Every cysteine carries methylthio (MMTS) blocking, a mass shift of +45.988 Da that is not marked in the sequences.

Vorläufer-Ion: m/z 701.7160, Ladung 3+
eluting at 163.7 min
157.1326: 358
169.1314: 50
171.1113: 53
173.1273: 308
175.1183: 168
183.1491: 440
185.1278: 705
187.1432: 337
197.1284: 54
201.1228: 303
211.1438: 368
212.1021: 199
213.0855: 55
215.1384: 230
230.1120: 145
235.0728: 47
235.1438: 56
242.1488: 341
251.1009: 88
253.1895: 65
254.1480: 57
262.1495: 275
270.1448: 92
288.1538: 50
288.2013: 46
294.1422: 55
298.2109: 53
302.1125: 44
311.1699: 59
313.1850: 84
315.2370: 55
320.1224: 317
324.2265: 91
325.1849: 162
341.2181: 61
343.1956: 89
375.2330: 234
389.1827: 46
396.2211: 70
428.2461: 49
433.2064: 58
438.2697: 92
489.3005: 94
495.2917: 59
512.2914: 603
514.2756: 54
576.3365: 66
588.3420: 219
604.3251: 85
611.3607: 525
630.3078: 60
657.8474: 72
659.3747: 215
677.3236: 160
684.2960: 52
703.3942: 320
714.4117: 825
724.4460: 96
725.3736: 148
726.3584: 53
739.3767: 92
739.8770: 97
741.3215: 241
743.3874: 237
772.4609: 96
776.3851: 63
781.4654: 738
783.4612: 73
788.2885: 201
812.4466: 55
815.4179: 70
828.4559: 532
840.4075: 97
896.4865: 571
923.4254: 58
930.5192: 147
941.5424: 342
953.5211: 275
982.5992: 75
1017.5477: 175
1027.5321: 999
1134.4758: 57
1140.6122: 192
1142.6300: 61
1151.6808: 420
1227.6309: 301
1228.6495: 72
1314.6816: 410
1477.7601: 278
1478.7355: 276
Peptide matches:
  IAIQTVYSSIMDGIVHISR (confidence 0.99)
Molecular formula: C93H155N25O28S | Monoisotopic mass: 2102.1194 Da | Mass error: +3.2 ppm | Share of listed intensity explained: 42% | Species: Saccharomyces cerevisiae | Observed mass: 2102.126 Da | Order not shown by the fragments: I1-A2, Q4-V6
Matched peaks:
- y9, 1027.5321
- y7, 781.4654
- b2, 185.1278
- y4, 512.2914
- y8, 896.4865
- y5, 611.3607
- y12, 1314.6816
- a2, 157.1326
- y11, 1227.6309
- y13, 1477.7601
- y2, 262.1495
- y3, 375.2330
- y10, 1140.6122
- y1, 175.1183
- int. IQT-H2O, 325.1849
- y13(2+) M+1, 739.8770
- y6, 724.4460
- int. SSI-H2O, 270.1448
- y13(2+), 739.3767
- int. IQT, 343.1956
- int. AIQ, 313.1850
- y12(2+), 657.8474
- y9(2+), 514.2756
- b3, 298.2109
- int. SSI, 288.1538
Probable second peptide in the scan: LTEQTGIPLPLINPSELLR/3 at m/z 702.07, with b2 215.1384, y2 288.2013, b6 630.3078, y6 714.4117, b7 743.3874, y7 828.4559, y8 941.5424, b9 953.5211, y10 1151.6808

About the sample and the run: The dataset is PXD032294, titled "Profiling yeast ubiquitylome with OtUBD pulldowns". The material is from Saccharomyces cerevisiae. Recorded for this sample: material: whole cell lysate, affinity pulldown eluate; medium: YPD; time: mid-exponential phase. Proteins were cut into peptides with trypsin. The mass spectrometer used for acquisition was Q Exactive.